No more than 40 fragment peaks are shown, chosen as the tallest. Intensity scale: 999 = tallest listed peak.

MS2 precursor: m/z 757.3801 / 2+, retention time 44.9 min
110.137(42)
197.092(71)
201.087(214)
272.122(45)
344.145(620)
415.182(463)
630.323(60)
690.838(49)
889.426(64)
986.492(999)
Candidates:
  (ac)-TAEALPASTPQTER | highly likely, 90%
PTMs: acetylation on the N-terminus | Chemical formula: C63H104N18O25 | Intensity explained: 92% | Neutral mass: 1512.746 Da | Order not fixed by the main ion series: T1-E3, P6-T9, P10-R14
Peak assignments: b2-H2O = 197.092 | int AE = 201.087 | b3 = 344.145 | b4 = 415.182 | y5 = 630.323 | y9 = 986.492

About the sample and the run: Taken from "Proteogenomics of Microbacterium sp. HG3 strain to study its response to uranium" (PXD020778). Species of origin: Microbacterium sp. Sample details: strain: HG3. The protease used was trypsin. Instrument | Q Exactive HF.